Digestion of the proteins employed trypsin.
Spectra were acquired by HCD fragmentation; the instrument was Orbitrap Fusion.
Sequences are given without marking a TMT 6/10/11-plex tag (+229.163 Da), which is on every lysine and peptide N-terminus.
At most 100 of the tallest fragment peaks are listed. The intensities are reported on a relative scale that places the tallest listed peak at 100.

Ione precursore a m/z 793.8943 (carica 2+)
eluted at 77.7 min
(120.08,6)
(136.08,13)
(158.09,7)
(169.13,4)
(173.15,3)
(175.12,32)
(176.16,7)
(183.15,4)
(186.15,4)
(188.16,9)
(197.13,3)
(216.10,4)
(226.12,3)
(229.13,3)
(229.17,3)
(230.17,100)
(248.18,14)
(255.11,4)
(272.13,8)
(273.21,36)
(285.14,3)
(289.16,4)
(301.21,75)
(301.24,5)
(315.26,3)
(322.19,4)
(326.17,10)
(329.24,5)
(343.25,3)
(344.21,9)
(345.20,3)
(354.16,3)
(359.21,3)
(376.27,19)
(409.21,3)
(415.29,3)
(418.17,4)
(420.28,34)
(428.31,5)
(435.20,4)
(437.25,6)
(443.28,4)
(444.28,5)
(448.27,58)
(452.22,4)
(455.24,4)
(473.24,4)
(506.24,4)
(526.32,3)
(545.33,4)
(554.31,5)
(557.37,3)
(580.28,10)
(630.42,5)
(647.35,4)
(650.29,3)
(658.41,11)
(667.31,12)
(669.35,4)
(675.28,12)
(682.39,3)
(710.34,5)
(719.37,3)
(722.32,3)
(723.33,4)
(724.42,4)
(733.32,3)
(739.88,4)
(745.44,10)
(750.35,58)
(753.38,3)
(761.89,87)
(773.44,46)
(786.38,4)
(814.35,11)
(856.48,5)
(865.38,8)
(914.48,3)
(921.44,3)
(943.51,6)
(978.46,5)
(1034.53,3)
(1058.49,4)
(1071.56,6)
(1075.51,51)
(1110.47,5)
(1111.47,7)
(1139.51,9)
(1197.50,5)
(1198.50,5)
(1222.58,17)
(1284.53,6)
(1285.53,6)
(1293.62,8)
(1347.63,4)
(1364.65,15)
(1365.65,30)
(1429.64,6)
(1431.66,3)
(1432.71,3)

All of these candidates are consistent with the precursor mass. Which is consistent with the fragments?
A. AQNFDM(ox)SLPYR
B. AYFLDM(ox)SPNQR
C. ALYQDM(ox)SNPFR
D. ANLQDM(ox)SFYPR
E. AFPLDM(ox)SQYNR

E; AFPLDM(ox)SQYNR.

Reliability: 99%
Assignments:
  230.17 tag ion
  761.89 parent-CH4SO 2+
  301.21 b1
  448.27 b2
  750.35 y6-CH4SO
  1075.51 y9-CH4SO
  773.44 b5
  273.21 a1
  420.28 a2
  175.12 y1
  1222.58 y10-CH4SO
  136.08 immonium Y
  667.31 y5
  658.41 b4
  814.35 y6
  580.28 y4
  326.17 PLD internal
  745.44 a5
  1139.51 y9
  865.38 y7-CH4SO
  272.13 y2-NH3
  158.09 y1-NH3
  120.08 immonium F
  943.51 b7-CH4SO
  1071.56 b8-CH4SO
  978.46 y8-CH4SO
  630.42 a4
  856.48 b6-CH4SO
  435.20 y3-NH3
  452.22 y3
  289.16 y2
  545.33 b3
  473.24 FPLD internal
  650.29 y5-NH3